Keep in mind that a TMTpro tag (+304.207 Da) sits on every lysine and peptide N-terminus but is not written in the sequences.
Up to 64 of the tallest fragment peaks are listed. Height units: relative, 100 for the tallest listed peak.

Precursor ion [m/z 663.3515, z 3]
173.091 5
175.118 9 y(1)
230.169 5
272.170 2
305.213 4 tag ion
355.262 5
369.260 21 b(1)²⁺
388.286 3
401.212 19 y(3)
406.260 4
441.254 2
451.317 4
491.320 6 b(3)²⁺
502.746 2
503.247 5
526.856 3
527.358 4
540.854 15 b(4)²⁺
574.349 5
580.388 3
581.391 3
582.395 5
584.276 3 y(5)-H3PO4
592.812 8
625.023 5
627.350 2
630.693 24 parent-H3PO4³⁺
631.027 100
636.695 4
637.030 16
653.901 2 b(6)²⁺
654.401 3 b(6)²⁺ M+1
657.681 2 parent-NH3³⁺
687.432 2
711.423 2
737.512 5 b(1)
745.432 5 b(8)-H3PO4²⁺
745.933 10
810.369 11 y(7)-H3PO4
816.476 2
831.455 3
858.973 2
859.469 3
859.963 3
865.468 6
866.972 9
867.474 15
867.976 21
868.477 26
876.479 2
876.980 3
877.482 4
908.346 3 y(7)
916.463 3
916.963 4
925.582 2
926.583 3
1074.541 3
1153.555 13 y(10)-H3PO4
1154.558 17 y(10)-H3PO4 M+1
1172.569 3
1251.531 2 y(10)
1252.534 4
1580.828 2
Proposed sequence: KPFVPENS(+79.97)PER
Posterior probability: 0.98
PTMs: phosphorylation on S8
Molecular formula: C74[13C]14H141N18[15N]4O27P
Error: -5.0 ppm
Order not fixed by the main ion series: P2-F3, P5-E6, N7-S8, P9-E10

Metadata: Phosphoproteomics runs (pSer/pThr/pTyr) of TMT-labelled multiplexed samples, acquired in several TMT batches, each fractionated before LC-MS. Conditions of this sample: fraction: 5. Digestion enzyme: trypsin. Ion dissociation was performed by HCD.